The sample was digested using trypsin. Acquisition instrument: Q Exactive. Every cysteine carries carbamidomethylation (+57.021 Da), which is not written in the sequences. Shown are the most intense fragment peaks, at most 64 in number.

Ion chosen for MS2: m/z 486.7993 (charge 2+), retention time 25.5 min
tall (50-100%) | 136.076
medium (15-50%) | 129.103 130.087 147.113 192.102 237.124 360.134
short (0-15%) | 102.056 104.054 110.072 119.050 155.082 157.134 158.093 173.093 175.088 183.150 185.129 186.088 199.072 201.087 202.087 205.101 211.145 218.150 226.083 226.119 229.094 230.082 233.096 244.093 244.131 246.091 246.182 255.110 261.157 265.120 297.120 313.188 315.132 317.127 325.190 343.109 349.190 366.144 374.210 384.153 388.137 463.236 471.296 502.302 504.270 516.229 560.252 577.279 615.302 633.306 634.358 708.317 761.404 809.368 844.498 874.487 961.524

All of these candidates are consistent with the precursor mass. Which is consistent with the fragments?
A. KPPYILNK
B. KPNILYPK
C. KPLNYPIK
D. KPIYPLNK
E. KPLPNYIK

D, peptide KPIYPLNK.

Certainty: 98%
Fragment ions:
y1-H2O	129.103
y1-NH3	130.087
immonium Y	136.076
y1	147.113
y2-NH3	244.131
y2	261.157
internal-PLN	325.190
internal-PIY	374.210
y4	471.296
b4	502.302
y5	634.358
y7	844.498
Probably co-isolated: YTMNNMAK, charge 2, m/z 486.72; its peaks: y2 218.150, b2 265.120, y3 349.190, y4 463.236, y5 577.279, y6 708.317, y7 809.368